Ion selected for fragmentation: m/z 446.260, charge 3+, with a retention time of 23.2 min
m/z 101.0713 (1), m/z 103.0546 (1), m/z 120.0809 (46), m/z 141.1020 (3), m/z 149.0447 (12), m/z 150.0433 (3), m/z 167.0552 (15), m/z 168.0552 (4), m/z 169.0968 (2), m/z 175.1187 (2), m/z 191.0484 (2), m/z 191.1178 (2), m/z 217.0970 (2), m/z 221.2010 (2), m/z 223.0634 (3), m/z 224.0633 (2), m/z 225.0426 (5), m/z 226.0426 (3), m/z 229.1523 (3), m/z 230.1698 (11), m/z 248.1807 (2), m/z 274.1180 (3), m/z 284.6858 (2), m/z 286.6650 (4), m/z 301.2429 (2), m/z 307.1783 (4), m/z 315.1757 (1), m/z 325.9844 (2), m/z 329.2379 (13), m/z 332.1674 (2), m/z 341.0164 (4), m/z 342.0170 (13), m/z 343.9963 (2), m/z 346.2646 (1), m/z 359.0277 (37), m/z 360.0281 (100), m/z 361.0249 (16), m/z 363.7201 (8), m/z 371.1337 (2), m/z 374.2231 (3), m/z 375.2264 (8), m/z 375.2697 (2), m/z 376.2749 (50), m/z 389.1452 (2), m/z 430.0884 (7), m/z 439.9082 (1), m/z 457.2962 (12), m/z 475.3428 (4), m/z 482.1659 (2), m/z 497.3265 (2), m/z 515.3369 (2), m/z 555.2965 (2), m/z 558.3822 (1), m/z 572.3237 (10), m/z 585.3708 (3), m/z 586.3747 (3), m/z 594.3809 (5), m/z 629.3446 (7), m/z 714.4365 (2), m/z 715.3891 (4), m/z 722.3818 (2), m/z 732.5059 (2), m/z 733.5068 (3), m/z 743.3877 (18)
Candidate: [+229.1629]-VQDGNFAK[+229.1629]
Assignment confidence: confident, 99%
Chemical formula: C54[13C]8H99N13[15N]2O17
Theoretical neutral mass: 1335.7552 Da
Share of listed intensity explained: 37%
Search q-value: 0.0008
Organism: Oceanidesulfovibrio marinus
Precursor neutral mass: 1335.758 Da
Residues the ladder does not order: F6-A7
Fragment matches: 376.2749 -> y1; 120.0809 -> imm(F); 743.3877 -> b5; 329.2379 -> b1; 457.2962 -> b2; 230.1698 -> tag ion; 572.3237 -> b3; 629.3446 -> b4; 594.3809 -> y3; 715.3891 -> a5; 301.2429 -> a1; 555.2965 -> b3-NH3; 101.0713 -> imm(Q)

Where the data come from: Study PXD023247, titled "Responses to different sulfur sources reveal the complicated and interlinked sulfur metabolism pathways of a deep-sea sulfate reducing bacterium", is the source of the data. The sample originates from Oceanidesulfovibrio marinus. Digest: trypsin. Note that the data were acquired on Q Exactive Plus with HCD fragmentation.